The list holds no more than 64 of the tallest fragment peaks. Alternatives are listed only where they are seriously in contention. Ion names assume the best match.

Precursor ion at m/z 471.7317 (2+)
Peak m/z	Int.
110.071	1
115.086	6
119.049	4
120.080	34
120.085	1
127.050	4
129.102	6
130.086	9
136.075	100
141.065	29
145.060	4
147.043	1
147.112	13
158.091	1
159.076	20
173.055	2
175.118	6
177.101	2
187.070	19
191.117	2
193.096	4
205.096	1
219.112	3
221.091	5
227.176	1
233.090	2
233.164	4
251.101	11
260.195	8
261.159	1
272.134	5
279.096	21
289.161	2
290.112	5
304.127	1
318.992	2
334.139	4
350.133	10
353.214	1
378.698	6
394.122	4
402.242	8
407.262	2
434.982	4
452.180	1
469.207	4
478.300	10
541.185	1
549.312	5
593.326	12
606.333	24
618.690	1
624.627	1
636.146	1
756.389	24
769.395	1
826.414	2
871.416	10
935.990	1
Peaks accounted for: y1 (147.11), y2 (260.20), y3 (407.26), y4 (478.30), y5 (593.33), y6 (756.39), y6^2 (378.70), y7 (871.42), b2 (187.07), b3 (350.13), y1-H2O (129.10), y1-NH3 (130.09), a2 (159.08), int(AF-CO) (191.12), int(AF) (219.11), int(FI-CO) (233.16), int(DY-CO) (251.10), int(FI) (261.16), int(DY) (279.10), int(DAF) (334.14), int(DYD) (394.12), imm F (120.08), imm Y (136.08)
Peptide matches:
- ADYDAFIK	0.99
Modifications: none; Calculated monoisotopic mass: 941.4494 Da; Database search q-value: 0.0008; Neutral mass: 941.449 Da; Cleavage: one end was not made by the enzyme

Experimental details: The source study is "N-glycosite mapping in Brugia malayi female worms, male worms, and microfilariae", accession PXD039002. Species: Brugia malayi. The proteins underwent trypsin digestion. The instrument in this experiment was Q Exactive; ions were fragmented by HCD.